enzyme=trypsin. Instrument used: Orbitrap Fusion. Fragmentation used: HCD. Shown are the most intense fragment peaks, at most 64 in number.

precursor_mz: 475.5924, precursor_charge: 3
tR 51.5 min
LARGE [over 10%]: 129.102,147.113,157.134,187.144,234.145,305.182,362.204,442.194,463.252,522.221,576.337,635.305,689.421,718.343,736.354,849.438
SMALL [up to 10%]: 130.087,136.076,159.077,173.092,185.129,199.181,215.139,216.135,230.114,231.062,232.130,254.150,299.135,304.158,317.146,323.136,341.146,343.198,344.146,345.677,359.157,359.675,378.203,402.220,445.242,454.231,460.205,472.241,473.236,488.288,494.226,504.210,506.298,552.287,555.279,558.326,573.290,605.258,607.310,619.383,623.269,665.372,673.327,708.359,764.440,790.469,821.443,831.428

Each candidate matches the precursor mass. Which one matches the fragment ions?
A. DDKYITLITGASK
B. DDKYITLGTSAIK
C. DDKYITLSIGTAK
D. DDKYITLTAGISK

Select A (DDKYITLITGASK).

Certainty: 99%
Fragment ions:
147.113	y1+ +K
234.145	y2+ +S
305.182	y3+ +A
362.204	y4+ +G
463.252	y5+ +T
232.130	y5++
576.337	y6+ +I
689.421	y7+ +L
790.469	y8+ +T
231.062	b2+ +DD
359.157	b3+ +K
522.221	b4+ +Y
635.305	b5+ +I
736.354	b6+ +T
849.438	b7+ +L
129.102	y1-H2O+
130.087	y1-NH3+
216.135	y2-H2O+
173.092	y4-NH3++
445.242	y5-H2O+
558.326	y6-H2O+
341.146	b3-H2O+
504.210	b4-H2O+
718.343	b6-H2O+
359.675	b6-H2O++
831.428	b7-H2O+
552.287	b10-NH3++
494.226	a4+
607.310	a5+
708.359	a6+
821.443	a7+
159.077	int(TG)
187.144	int(IT-CO)
215.139	int(IT)
230.114	int(TGA)
317.146	int(TGAS)
343.198	int(ITGA)
378.203	int(YIT)
506.298	int(KYIT)
136.076	imm Y